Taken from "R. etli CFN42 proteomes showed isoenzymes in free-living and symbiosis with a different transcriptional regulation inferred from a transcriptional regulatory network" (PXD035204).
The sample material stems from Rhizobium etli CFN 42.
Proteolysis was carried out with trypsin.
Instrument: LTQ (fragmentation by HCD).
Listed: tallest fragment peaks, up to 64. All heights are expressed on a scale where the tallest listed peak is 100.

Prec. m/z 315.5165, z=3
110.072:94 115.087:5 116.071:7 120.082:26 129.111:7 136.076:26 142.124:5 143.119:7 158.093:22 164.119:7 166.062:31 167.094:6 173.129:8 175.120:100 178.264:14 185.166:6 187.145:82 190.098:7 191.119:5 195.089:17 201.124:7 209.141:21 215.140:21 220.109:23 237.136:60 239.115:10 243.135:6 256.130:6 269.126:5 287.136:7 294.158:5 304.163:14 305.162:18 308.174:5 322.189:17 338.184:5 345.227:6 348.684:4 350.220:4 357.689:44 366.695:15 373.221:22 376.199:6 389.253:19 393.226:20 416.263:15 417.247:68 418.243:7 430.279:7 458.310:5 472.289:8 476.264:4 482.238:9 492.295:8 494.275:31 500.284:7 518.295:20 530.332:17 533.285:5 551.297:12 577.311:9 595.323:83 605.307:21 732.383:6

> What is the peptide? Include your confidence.
#1 IVHTTAFR | 99%

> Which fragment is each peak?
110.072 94 imm. H
115.087 5 unassigned
116.071 7 unassigned
120.082 26 imm. F
129.111 7 unassigned
136.076 26 unassigned
142.124 5 unassigned
143.119 7 unassigned
158.093 22 y1-NH3
164.119 7 unassigned
166.062 31 unassigned
167.094 6 unassigned
173.129 8 unassigned
175.120 100 y1
178.264 14 unassigned
185.166 6 a2
187.145 82 unassigned
190.098 7 unassigned
191.119 5 unassigned
195.089 17 unassigned
201.124 7 unassigned
209.141 21 internal VH-CO
215.140 21 unassigned
220.109 23 unassigned
237.136 60 internal VH
239.115 10 internal HT
243.135 6 unassigned
256.130 6 unassigned
269.126 5 unassigned
287.136 7 unassigned
294.158 5 unassigned
304.163 14 unassigned
305.162 18 y2-NH3
308.174 5 unassigned
322.189 17 y2
338.184 5 internal VHT
345.227 6 unassigned
348.684 4 unassigned
350.220 4 b3
357.689 44 y6-H2O 2+
366.695 15 y6 2+
373.221 22 unassigned
376.199 6 y3-NH3
389.253 19 unassigned
393.226 20 y3
416.263 15 unassigned
417.247 68 unassigned
418.243 7 unassigned
430.279 7 unassigned
458.310 5 unassigned
472.289 8 unassigned
476.264 4 y4-H2O
482.238 9 unassigned
492.295 8 unassigned
494.275 31 y4
500.284 7 unassigned
518.295 20 unassigned
530.332 17 unassigned
533.285 5 unassigned
551.297 12 unassigned
577.311 9 y5-H2O
595.323 83 y5
605.307 21 unassigned
732.383 6 y6

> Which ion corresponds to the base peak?
You are looking at y1 at m/z 175.120, which corresponds to the last residue (R), charge 1+.